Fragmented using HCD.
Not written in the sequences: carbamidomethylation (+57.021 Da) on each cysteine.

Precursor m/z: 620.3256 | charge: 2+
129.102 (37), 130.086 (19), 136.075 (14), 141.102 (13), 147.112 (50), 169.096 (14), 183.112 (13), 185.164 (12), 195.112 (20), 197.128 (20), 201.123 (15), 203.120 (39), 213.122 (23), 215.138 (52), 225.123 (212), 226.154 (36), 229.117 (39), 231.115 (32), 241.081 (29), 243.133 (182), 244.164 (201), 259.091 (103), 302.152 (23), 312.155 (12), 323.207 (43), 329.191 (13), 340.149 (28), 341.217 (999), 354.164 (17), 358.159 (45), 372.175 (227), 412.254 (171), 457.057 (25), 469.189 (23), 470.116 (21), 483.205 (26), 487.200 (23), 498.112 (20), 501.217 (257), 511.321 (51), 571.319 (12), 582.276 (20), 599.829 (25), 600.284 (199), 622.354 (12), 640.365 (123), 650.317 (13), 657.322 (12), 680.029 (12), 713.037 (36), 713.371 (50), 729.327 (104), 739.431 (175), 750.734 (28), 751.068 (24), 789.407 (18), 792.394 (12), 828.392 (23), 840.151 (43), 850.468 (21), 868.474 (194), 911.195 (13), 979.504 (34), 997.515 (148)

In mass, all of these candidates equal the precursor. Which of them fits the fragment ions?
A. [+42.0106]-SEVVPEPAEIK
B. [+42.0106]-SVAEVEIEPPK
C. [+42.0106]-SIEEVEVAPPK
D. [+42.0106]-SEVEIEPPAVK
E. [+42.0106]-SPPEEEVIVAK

The peptide is [+42.0106]-SIEEVEVAPPK (C). Matching b and y ions: 3 for A, 5 for B, 15 for C, 8 for D and 1 for E.

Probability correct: 99%
Assignments: 341.217 = y3, 501.217 = b4, 372.175 = b3, 225.123 = b2-H2O, 244.164 = y2, 600.284 = b5, 868.474 = y8, 243.133 = b2, 739.431 = y7, 412.254 = y4, 997.515 = y9, 640.365 = y6, 729.327 = b6, 259.091 = int. EE, 215.138 = a2, 511.321 = y5, 147.112 = y1, 358.159 = int. EEV, 323.207 = y3-H2O, 229.117 = int. EV, 129.102 = y1-H2O, 226.154 = y2-H2O, 979.504 = y9-H2O, 241.081 = int. EE-H2O, 340.149 = int. EEV-H2O, 483.205 = b4-H2O, 828.392 = b7, 487.200 = int. EEVE, 850.468 = y8-H2O, 195.112 = int. PP, 582.276 = b5-H2O, 130.086 = y1-NH3, 354.164 = b3-H2O, 201.123 = int. EV-CO, 169.096 = int. AP, 141.102 = int. AP-CO, 622.354 = y6-H2O